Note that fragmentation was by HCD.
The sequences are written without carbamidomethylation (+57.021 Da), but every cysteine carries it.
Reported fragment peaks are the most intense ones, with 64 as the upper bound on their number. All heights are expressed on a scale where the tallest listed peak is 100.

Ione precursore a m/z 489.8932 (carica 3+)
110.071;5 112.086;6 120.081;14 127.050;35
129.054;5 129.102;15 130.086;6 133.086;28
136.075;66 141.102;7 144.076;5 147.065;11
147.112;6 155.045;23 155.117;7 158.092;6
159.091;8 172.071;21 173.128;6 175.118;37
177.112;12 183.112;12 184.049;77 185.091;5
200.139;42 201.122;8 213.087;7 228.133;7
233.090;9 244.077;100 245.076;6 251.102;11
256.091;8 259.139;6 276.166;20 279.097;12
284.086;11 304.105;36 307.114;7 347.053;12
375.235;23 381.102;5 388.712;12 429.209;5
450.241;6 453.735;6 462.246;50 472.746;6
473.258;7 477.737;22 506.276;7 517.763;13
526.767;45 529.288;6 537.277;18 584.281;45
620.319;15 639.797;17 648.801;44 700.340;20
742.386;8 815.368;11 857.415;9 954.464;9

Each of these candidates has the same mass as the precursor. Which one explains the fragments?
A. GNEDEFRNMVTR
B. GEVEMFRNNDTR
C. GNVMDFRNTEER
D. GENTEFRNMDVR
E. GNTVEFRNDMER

A, i.e. GNEDEFRNMVTR. b and y ion matches: 11 for A, 2 for B, 3 for C, 2 for D and 3 for E.

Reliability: 99%
Fragment ions: 462.246 y7++; 526.767 y8++; 584.281 y9++; 648.801 y10++; 175.118 y1; 375.235 y3; 155.045 b2-NH3; 172.071 b2; 276.166 y2; 639.797 y10-H2O++; 620.319 y5; 120.081 imm. F; 517.763 y8-H2O++; 388.712 y6++; 284.086 b3-NH3; 506.276 y4; 453.735 y7-NH3++; 158.092 y1-NH3; 112.086 imm. R-NH3; 259.139 y2-NH3; 144.076 a2